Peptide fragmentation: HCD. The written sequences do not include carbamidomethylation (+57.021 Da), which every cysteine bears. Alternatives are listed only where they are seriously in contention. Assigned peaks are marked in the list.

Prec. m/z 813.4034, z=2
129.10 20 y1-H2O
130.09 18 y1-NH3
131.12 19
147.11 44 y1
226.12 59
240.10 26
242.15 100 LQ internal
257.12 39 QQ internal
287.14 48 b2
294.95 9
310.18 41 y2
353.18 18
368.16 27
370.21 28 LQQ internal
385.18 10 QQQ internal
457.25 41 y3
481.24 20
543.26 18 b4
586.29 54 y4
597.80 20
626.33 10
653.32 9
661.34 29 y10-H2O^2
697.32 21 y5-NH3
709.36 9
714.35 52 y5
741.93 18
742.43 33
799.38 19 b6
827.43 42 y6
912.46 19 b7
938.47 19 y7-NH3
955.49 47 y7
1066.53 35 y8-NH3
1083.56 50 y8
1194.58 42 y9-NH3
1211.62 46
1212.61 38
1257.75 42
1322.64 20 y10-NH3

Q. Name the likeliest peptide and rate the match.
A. (ac)-MLQQQQLQEFYK (almost certain, 99%)

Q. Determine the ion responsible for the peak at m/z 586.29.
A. At m/z 586.29 the ion is y4, which denotes the last 4 residues (EFYK), charge 1+.

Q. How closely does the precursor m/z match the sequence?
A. m/z (calc) = 813.4032; error = +0.2 ppm.